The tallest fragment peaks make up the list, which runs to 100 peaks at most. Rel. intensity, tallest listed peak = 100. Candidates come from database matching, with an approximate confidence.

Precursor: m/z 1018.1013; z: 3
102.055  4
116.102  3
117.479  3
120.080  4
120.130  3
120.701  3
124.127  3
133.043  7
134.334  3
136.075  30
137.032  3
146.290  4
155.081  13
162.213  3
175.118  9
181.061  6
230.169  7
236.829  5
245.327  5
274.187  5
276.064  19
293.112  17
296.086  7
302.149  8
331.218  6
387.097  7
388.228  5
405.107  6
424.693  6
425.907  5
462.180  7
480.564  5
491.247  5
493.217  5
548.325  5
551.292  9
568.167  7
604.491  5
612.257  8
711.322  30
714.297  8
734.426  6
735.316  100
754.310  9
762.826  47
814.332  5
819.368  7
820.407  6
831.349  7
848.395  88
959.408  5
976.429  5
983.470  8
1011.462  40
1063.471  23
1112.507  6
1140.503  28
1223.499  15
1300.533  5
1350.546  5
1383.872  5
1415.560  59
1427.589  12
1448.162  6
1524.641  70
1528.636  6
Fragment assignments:
| m/z | ion |
|---|---|
| 175.118 | y1 |
| 274.187 | y2 |
| 388.228 | y3 |
| 551.292 | y4 |
| 711.322 | y5 |
| 424.693 | y6++ |
| 976.429 | y7 |
| 1063.471 | y8 |
| 1223.499 | y9 |
| 612.257 | y9++ |
| 1427.589 | y11 |
| 714.297 | y11++ |
| 1524.641 | y12 |
| 762.826 | y12++ |
| 819.368 | y13++ |
| 331.218 | b1 |
| 491.247 | b2 |
| 735.316 | b4 |
| 848.395 | b5 |
| 1011.462 | b6 |
| 1140.503 | b7 |
| 1300.533 | b8 |
| 1415.560 | b9 |
| 1528.636 | b10 |
| 831.349 | y6-NH3 |
| 959.408 | y7-NH3 |
| 754.310 | y12-NH3++ |
| 820.407 | a5 |
| 983.470 | a6 |
| 1112.507 | a7 |
| 155.081 | internal PG |
| 276.064 | internal C[+57.0215]D |
| 293.112 | internal YE |
| 302.149 | internal PGF |
| 387.097 | internal C[+57.0215]ED-H2O |
| 405.107 | internal C[+57.0215]ED |
| 462.180 | internal PGFC[+57.0215] |
| 568.167 | internal YEC[+57.0215]D |
| 102.055 | immonium E |
| 120.080 | immonium F |
| 133.043 | immonium C(cam) |
| 136.075 | immonium Y |
| 230.169 | tag ion |
Suggested sequence: [+229.1629]-TC[+57.0215]EDIYEC[+57.0215]DIPGFC[+57.0215]SQHC[+57.0215]YNVR [very high, 99%]
Chemical formula: C125[13C]4H191N34[15N]O43S4
Calculated mass: 3051.2822 Da
Precursor mass error: -0.1 ppm
Matched intensity: 88%
From protein: EGF-like domain-containing protein (LRP2, A0ABI8A380)

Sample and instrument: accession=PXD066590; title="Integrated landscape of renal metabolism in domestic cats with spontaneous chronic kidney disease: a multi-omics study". This one is from Felis catus. Recorded for this sample: material: kidney cortex. Protein digestion was performed with trypsin. Spectrometer: Orbitrap Fusion Lumos.